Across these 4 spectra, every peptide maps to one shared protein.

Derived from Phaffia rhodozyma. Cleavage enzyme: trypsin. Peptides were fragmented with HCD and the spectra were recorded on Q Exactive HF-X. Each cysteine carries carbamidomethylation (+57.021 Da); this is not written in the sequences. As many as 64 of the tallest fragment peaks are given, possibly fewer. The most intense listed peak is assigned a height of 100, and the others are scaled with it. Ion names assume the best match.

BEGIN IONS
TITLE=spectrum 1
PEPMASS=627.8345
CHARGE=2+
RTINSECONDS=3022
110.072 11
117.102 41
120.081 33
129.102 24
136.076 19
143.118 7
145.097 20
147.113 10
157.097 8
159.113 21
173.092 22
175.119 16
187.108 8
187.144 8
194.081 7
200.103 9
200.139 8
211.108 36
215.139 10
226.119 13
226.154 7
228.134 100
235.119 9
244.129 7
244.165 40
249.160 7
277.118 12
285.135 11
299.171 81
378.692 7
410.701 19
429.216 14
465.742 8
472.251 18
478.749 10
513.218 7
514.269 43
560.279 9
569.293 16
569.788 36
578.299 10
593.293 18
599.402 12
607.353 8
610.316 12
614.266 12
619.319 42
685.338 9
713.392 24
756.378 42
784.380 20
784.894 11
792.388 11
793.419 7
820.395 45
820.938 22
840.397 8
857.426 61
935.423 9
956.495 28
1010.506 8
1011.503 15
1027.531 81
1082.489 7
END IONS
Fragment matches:
* 147.113 = y1 +K
* 244.165 = y2 +P
* 472.251 = y4 +NN
* 619.319 = y5 +F
* 756.378 = y6 +H
* 378.692 = y6(2+)
* 857.426 = y7 +T
* 429.216 = y7(2+)
* 956.495 = y8 +V
* 478.749 = y8(2+)
* 1027.531 = y9 +A
* 514.269 = y9(2+)
* 578.299 = y10(2+) +Q
* 228.134 = b2 +VQ
* 299.171 = b3 +A
* 1011.503 = b9
* 129.102 = y1-H2O
* 226.154 = y2-H2O
* 840.397 = y7-NH3
* 1010.506 = y9-NH3
* 569.293 = y10-H2O(2+)
* 569.788 = y10-NH3(2+)
* 211.108 = b2-NH3
* 200.139 = a2
* 200.103 = int(QA)
* 285.135 = int(HF)
* 513.218 = int(HFNN)
* 110.072 = imm(H)
* 120.081 = imm(F)
Best match: VQAVTHFNNPK, 99%

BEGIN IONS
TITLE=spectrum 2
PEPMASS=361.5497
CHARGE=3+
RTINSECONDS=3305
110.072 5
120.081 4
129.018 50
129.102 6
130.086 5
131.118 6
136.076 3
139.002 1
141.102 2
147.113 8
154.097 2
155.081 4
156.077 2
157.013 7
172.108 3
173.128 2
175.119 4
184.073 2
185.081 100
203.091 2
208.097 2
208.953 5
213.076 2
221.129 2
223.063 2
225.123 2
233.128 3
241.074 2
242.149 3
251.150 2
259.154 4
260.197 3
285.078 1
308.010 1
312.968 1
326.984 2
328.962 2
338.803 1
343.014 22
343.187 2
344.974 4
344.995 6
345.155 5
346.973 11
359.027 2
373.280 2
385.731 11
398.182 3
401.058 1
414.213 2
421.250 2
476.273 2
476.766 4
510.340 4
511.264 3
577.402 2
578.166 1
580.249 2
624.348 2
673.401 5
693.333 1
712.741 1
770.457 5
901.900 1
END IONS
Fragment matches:
* 147.113 = y1 +K
* 260.197 = y2 +L
* 373.280 = y3 +L
* 510.340 = y4 +H
* 673.401 = y5 +Y
* 770.457 = y6 +P
* 385.731 = y6(2+)
* 421.250 = y7(2+) +A
* 242.149 = b2 +LQ
* 129.102 = y1-H2O
* 130.086 = y1-NH3
* 476.766 = y8-NH3(2+)
* 225.123 = b2-NH3
* 693.333 = b6-NH3
* 110.072 = imm(H)
* 136.076 = imm(Y)
Best match: LQAPYHLLK, 99%

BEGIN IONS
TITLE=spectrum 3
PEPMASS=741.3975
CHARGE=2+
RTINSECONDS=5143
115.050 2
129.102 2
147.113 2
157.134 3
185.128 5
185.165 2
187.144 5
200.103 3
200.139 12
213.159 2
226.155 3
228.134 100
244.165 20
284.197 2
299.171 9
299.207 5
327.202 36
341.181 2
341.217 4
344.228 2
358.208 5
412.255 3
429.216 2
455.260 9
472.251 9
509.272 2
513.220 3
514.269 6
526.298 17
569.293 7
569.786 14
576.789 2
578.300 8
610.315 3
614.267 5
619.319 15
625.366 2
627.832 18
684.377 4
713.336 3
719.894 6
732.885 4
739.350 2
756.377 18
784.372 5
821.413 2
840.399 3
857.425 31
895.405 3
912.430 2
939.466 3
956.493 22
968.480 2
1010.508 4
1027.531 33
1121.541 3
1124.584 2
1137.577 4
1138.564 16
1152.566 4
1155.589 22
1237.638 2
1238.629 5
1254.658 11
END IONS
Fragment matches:
* 147.113 = y1 +K
* 244.165 = y2 +P
* 358.208 = y3 +N
* 472.251 = y4 +N
* 619.319 = y5 +F
* 756.377 = y6 +H
* 857.425 = y7 +T
* 429.216 = y7(2+)
* 956.493 = y8 +V
* 1027.531 = y9 +A
* 514.269 = y9(2+)
* 1155.589 = y10 +Q
* 578.300 = y10(2+)
* 1254.658 = y11 +V
* 627.832 = y11(2+)
* 684.377 = y12(2+) +I
* 115.050 = b1 +[+43.0058]-A
* 228.134 = b2 +I
* 327.202 = b3 +V
* 455.260 = b4 +Q
* 526.298 = b5 +A
* 625.366 = b6 +V
* 1124.584 = b10
* 1238.629 = b11 +N
* 129.102 = y1-H2O
* 226.155 = y2-H2O
* 341.181 = y3-NH3
* 739.350 = y6-NH3
* 840.399 = y7-NH3
* 939.466 = y8-NH3
* 1010.508 = y9-NH3
* 1137.577 = y10-H2O
* 1138.564 = y10-NH3
* 569.293 = y10-H2O(2+)
* 569.786 = y10-NH3(2+)
* 1237.638 = y11-NH3
* 509.272 = b5-NH3
* 200.139 = a2
* 299.207 = a3
* 732.885 = precursor-NH3(2+)
* 185.165 = int(IV-CO)
* 200.103 = int(QA)
* 213.159 = int(IV)
* 299.171 = int(VQA)
* 341.217 = int(IVQ)
* 412.255 = int(IVQA)
* 513.220 = int(HFNN)
Best match: [+43.0058]-AIVQAVTHFNNPK, 90%

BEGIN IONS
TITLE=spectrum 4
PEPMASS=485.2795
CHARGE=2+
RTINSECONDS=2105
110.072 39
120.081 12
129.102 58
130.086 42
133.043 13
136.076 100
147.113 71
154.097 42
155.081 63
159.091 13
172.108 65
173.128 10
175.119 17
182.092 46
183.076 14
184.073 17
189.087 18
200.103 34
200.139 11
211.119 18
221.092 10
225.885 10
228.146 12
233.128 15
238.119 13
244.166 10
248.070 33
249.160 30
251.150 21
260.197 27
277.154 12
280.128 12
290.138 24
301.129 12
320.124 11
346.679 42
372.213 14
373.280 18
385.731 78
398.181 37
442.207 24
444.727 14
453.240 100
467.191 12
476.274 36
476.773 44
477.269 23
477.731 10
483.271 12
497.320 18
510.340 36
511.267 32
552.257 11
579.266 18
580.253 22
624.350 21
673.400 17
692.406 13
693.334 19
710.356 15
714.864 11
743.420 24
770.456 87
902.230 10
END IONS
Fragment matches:
* 147.113 = y1 +K
* 260.197 = y2 +L
* 373.280 = y3 +L
* 510.340 = y4 +H
* 673.400 = y5 +Y
* 770.456 = y6 +P
* 385.731 = y6(2+)
* 200.103 = b2 +QA
* 710.356 = b6
* 129.102 = y1-H2O
* 130.086 = y1-NH3
* 182.092 = b2-H2O
* 183.076 = b2-NH3
* 280.128 = b3-NH3
* 442.207 = b4-H2O
* 579.266 = b5-H2O
* 580.253 = b5-NH3
* 290.138 = b5-H2O(2+)
* 693.334 = b6-NH3
* 346.679 = b6-H2O(2+)
* 172.108 = a2
* 476.274 = precursor-H2O(2+)
* 251.150 = int(HL)
* 301.129 = int(YH)
* 398.181 = int(PYH)
* 511.267 = int(PYHL)
* 624.350 = int(PYHLL)
* 110.072 = imm(H)
* 136.076 = imm(Y)
Best match: QAPYHLLK, 99%

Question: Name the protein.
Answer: pyridoxal 5'-phosphate synthase (glutamine hydrolyzing) (A0A0F7SIU1).

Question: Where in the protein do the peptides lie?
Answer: LQAPYHLLK (220-228), QAPYHLLK (221-228), AIVQAVTHFNNPK (281-293), VQAVTHFNNPK (283-293).

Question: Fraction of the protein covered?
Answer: 22 of 325 residues, which is 7%.